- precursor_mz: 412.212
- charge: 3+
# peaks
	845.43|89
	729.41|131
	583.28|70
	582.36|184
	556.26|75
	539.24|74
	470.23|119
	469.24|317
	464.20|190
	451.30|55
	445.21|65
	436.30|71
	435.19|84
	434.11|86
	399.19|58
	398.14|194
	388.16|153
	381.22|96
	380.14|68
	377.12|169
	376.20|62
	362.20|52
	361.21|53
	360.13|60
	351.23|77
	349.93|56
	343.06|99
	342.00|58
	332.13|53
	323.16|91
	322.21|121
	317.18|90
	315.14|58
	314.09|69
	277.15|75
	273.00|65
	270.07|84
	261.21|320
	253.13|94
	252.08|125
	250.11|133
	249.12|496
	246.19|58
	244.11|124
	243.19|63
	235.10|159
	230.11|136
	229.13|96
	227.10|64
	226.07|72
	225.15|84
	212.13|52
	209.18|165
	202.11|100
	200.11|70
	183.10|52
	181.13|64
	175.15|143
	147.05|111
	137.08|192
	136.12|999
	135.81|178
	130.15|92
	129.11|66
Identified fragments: 147.05 -> y1 +K; 261.21 -> y2 +N; 398.14 -> y3 +H; 469.24 -> y4 +A; 235.10 -> y4++; 582.36 -> y5 +L; 729.41 -> y6 +F; 277.15 -> b2 +YI; 129.11 -> y1-H2O; 243.19 -> y2-H2O; 381.22 -> y3-NH3; 451.30 -> y4-H2O; 249.12 -> a2; 244.11 -> y2-NH3 or y6+++; 136.12 -> imm Y; 399.19 -> y3 13C; 470.23 -> y4 13C; 583.28 -> y5 13C
Hits: {"YINDFLAHNK": "very strong, 99%"}
Mods: none
Molecular formula: C57H83N15O16
Bonds covered: 7 of 9
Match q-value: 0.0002
Protein: Extracellular solute-binding protein, family 3 (Tery_4514, Q10W75)
Precursor neutral mass: 1233.614 Da
Order not shown by the fragments: Y1-I2, N3-D4

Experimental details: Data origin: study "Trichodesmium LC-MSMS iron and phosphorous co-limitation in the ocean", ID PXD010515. Material from Trichodesmium erythraeum IMS101 was analysed. Sample details: strain: IMS101. For digestion, trypsin was used. Data acquired on Orbitrap Fusion. Fragment tolerance: 0.5 m/z.